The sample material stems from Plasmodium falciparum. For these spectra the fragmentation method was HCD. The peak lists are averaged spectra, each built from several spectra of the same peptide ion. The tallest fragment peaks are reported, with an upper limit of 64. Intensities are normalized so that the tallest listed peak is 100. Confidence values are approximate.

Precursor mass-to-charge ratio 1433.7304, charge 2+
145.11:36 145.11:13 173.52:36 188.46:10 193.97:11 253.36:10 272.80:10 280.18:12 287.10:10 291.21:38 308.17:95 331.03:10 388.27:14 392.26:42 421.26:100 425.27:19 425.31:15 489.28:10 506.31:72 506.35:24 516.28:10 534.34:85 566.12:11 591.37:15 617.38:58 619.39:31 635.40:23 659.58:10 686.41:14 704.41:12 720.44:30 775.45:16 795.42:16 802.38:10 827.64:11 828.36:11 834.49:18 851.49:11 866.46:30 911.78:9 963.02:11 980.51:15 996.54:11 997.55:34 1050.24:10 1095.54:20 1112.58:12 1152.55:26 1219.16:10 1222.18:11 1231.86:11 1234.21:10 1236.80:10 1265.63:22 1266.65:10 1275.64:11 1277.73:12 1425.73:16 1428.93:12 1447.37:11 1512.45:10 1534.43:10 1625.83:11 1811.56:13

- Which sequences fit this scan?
  (itraq4)-YILTC(cam)ANDGLINVYDYNTLNTK(itraq4)
ID confidence: secure

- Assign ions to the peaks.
  145.11 is whole tag, 280.18 is a(1), 287.10 is internal-NDG, 291.21 is y(1), 308.17 is b(1), 392.26 is y(2), 421.26 is b(2), 489.28 is y(3)-NH3, 506.31 is y(3), 506.35 is a(3), 534.34 is b(3), 617.38 is b(4)-H2O, 619.39 is y(4), 635.40 is b(4), 720.44 is y(5), 795.42 is b(5), 834.49 is y(6), 866.46 is b(6), 980.51 is b(7), 997.55 is y(7), 1095.54 is b(8), 1112.58 is y(8), 1152.55 is b(9), 1265.63 is b(10), 1266.65 is b(10) M+1, 1275.64 is y(9)

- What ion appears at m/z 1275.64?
  m/z 1275.64 is labelled y(9), which refers to the last 9 residues (YDYNTLNTK), charge 1+.